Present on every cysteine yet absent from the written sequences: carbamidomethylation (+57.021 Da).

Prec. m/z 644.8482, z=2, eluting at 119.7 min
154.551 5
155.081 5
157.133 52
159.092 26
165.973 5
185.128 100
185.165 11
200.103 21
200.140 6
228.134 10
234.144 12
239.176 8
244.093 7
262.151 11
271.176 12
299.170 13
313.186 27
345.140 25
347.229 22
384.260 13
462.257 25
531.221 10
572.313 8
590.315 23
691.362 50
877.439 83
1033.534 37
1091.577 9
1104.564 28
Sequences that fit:
  LAAGVWTQDVTK (prob. 0.99)
Mods: none | Chemical formula: C58H93N15O18 | Calculated monoisotopic mass: 1287.6823 Da | Precursor mass error: -0.4 ppm | Explained intensity: 84% | Bond coverage: 8 of 11 | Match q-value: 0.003 | Termini: one end was not made by the enzyme
Peak annotations:
mz,ion
347.229,y3+ +VTK
462.257,y4+ +D
590.315,y5+ +Q
691.362,y6+ +T
877.439,y7+ +W
1033.534,y9+ +GV
1104.564,y10+ +A
185.128,b2+ +LA
313.186,b4+ +AG
157.133,a2+
200.103,internal-AAG
228.134,internal-AGV
244.093,internal-QD
299.170,internal-AAGV
345.140,internal-TQD
531.221,internal-WTQD
159.092,imm(W)

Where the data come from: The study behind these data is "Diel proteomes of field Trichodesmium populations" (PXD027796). Sample details: organism: Trichodesmium; material: colonies of mixed morphology; setting: open ocean surface, subtropical Atlantic; extract: SDS protein extract, tryptic digest. The protease here was trypsin. Acquired on Q Exactive HF.